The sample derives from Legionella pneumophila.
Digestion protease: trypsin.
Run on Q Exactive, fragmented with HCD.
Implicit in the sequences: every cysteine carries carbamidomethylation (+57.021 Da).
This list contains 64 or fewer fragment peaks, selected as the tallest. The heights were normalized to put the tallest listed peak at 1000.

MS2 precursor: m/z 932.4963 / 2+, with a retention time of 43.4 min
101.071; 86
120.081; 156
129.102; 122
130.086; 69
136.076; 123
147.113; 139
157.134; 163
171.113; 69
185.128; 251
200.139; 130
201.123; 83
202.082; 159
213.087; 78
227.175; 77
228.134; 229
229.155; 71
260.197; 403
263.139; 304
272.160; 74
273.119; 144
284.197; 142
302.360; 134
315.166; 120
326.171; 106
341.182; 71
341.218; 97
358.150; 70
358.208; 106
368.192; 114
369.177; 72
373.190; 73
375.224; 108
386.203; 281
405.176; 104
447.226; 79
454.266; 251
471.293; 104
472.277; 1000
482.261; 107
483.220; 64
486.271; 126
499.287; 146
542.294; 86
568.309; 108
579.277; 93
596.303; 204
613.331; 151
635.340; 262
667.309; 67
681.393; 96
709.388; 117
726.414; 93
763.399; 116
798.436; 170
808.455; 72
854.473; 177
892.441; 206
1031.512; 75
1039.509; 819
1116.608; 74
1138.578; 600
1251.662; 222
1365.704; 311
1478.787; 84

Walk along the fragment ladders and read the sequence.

The neutral mass is 1862.978 Da for the 2+ precursor at m/z 932.4963.

Start at 19.018 (water plus a proton) and follow the y series from the C-terminus:
y1 147.113: +128.095 = K
y2 260.197: +113.084 = L/I
y3 375.224: +115.027 = D
y4 472.277: +97.053 = P
y5 635.340: +163.063 = Y
y6 763.399: +128.059 = Q
y7 892.441: +129.042 = E
y8 1039.509: +147.068 = F
y9 1138.578: +99.069 = V
y10 1251.662: +113.084 = L/I
y11 1365.704: +114.042 = N
y12 1478.787: +113.083 = L/I
End of the y ladder to MH+: 385.20 = an unread stretch

b series read N-terminus first; origin at a proton (1.007):
b2 185.128: +184.121 = possibly A + L/I (order not shown)
b3 272.160: +87.032 = S
b4 386.203: +114.043 = N
b5 499.287: +113.084 = L/I
b6 613.331: +114.044 = N
b7 726.414: +113.083 = L/I

Sequence with mass gaps: <184.121>SNLNLVFEQYPDLK. I and L are not distinguished.

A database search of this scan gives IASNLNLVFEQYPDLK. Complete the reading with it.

IA accounts for the 184.121 gap (calc. 184.121).
The whole peptide comes to 1862.978 Da, against 1862.978 measured.

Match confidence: 99%
Annotation: {"y(4)": 472.277, "y(8)": 1039.509, "y(9)": 1138.578, "y(2)": 260.197, "y(11)": 1365.704, "b(4)": 386.203, "y(5)": 635.340, "b(2)": 185.128, "y(4)-H2O": 454.266, "int. NL": 228.134, "y(10)": 1251.662, "y(7)": 892.441, "b(6)-NH3": 596.303, "a(2)": 157.134, "int. SN": 202.082, "F immonium": 120.081, "b(6)": 613.331, "b(5)": 499.287, "int. ASN": 273.119, "y(1)": 147.113, "int. NL-CO": 200.139, "Y immonium": 136.076, "y(1)-H2O": 129.102, "int. SNL": 315.166, "b(7)-NH3": 709.388, "y(6)": 763.399, "b(4)-H2O": 368.192, "y(3)": 375.224, "b(5)-NH3": 482.261, "a(4)": 358.208, "int. PDL": 326.171, "int. FEQ": 405.176, "a(5)": 471.293, "int. LNL": 341.218, "b(7)": 726.414, "Q immonium": 101.071, "y(12)": 1478.787, "int. PD": 213.087, "b(3)": 272.160, "b(4)-NH3": 369.177, "b(8)-NH3": 808.455, "y(1)-NH3": 130.086}